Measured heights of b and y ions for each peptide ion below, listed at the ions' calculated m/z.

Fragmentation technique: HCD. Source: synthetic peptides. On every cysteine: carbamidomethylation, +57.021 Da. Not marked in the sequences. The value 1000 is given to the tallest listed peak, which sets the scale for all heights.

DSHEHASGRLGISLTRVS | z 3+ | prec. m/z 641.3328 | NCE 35
106.050 : 90 y1+
203.066 : 50 b2+
205.118 : 30 y2+
340.125 : 400 b3+
361.219 : 20 y3+
462.267 : 40 y4+
469.168 : 260 b4+
489.213 : 50 b9++
551.341 : 10 y10++
575.351 : 40 y5+
579.851 : 70 y11++
606.227 : 40 b5+
623.367 : 240 y12++
630.808 : 20 b12++
658.886 : 540 y13++
662.383 : 120 y6+
674.324 : 30 b13++
677.264 : 30 b6+
727.415 : 1000 y14++
775.467 : 30 y7+
791.937 : 570 y15++
832.489 : 60 y8+
860.466 : 50 y16++
945.573 : 40 y9+

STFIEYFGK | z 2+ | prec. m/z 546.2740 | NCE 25
147.113 : 20 y1+
189.087 : 630 b2+
204.134 : 130 y2+
336.155 : 210 b3+
351.203 : 140 y3+
378.700 : 20 y6++
449.239 : 60 b4+
452.234 : 460 y7++
502.758 : 50 y8++
514.266 : 240 y4+
578.282 : 20 b5+
643.309 : 820 y5+
756.393 : 750 y6+
903.461 : 1000 y7+
1004.509 : 20 y8+

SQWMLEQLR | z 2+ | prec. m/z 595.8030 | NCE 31
175.119 : 70 y1+
216.098 : 520 b2+
288.203 : 40 y2+
402.177 : 140 b3+
416.262 : 110 y3+
533.218 : 20 b4+
545.304 : 220 y4+
658.388 : 470 y5+
789.429 : 570 y6+
975.508 : 1000 y7+

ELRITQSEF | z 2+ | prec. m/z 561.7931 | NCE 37
166.086 : 1000 y1+
243.134 : 30 b2+
399.235 : 190 b3+
512.319 : 50 b4+
613.367 : 180 b5+
741.425 : 370 b6+
828.457 : 310 b7+
880.452 : 50 y7+
957.500 : 340 b8+

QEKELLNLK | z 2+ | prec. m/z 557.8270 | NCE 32
147.113 : 1000 y1+
258.108 : 185 b2+
260.197 : 611 y2+
374.240 : 648 y3+
429.276 : 444 y7++
487.324 : 556 y4+
493.798 : 37 y8++
515.246 : 56 b4+
600.408 : 778 y5+
729.451 : 963 y6+
855.457 : 56 b7+
857.545 : 963 y7+
968.541 : 93 b8+
986.588 : 204 y8+